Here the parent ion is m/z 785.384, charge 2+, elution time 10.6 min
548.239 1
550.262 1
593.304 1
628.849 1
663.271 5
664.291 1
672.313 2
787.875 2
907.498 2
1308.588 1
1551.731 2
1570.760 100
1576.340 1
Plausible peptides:
1. FREDDPSAHLASPK 60%
Observed mass: 1568.753 Da
Ions assigned:
548.239 1 b4+
550.262 1 ?
593.304 1 ?
628.849 1 ?
663.271 5 b5+
664.291 1 ?
672.313 2 ?
787.875 2 ?
907.498 2 y9+
1308.588 1 b12-H2O+
1551.731 2 ?
1570.760 100 ?
1576.340 1 ?

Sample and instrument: The peptides result from digestion with trypsin. MS instrument: timsTOF Pro.